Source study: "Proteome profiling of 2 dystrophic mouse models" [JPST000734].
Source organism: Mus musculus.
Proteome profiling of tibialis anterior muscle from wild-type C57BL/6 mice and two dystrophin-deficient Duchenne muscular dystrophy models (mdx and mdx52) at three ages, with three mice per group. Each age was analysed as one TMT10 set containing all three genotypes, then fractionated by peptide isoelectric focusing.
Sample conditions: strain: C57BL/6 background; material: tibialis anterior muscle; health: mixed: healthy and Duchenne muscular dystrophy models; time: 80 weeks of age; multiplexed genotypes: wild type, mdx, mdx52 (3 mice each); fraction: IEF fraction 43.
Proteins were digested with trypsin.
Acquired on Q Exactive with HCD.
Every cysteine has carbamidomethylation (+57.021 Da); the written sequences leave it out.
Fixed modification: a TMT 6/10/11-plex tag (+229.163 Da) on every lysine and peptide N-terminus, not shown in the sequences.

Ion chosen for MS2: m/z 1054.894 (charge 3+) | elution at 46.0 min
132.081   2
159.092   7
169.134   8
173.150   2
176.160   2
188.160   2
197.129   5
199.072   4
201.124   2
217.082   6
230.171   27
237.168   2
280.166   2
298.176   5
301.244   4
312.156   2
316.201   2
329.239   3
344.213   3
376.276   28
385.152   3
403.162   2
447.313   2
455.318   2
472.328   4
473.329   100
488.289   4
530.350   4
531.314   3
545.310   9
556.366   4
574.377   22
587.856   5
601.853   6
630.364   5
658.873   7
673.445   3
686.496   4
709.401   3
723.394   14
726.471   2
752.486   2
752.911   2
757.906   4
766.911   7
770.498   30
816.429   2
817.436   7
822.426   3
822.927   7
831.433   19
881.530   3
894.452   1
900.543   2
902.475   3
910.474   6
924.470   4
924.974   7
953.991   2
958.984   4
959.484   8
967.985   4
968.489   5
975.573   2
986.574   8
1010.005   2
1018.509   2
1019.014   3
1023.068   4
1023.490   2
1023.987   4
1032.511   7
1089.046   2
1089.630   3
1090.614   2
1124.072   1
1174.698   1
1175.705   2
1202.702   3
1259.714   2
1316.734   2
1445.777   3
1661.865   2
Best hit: VKCENLGGESEWSEISEPVTPK
ID confidence: 99%
Modifications: only the fixed ones
Elemental formula: C130[13C]12H227N30[15N]3O45S
Monoisotopic mass: 3161.6523 Da
Cleavages seen: 19 of 21
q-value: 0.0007
From protein: Titin (Ttn, A2ASS6)
Protein's organism: Mus musculus
Measured neutral mass: 3161.660 Da
Order taken from the database: C3-E4, S16-E17
Assignments:
473.329: y2+
770.498: y5+
376.276: y1+
230.171: intact tag
574.377: y3+
831.433: b11++
723.394: b9++
545.310: b5++
169.134: PV-CO internal
986.574: y7+
959.484: b13-NH3++
766.911: b10++
924.974: b12++ isotope
658.873: b8++
822.927: b11-NH3++
1032.511: b14++
159.092: immonium W
601.853: b6++
217.082: ES internal
197.129: PV internal
968.489: b13++ isotope
630.364: b7++
298.176: PVT internal
958.984: b13-H2O++
488.289: b4++
967.985: b13++
924.470: b12++
556.366: y3-H2O+
301.244: a1+
757.906: b10-H2O++
686.496: b2+
199.072: ES-H2O internal
881.530: y6-H2O+
1202.702: b6+
329.239: b1+
673.445: y4+
1445.777: b9+
822.426: b11-H2O++
385.152: SEW-H2O internal
280.166: PVT-H2O internal
403.162: SEW internal
201.124: IS internal
1259.714: b7+
752.486: y5-H2O+
975.573: b4+
1089.046: b15++
1316.734: b8+
1661.865: b11+
455.318: y2-H2O+
1175.705: a6+ isotope
237.168: y2++
1174.698: a6+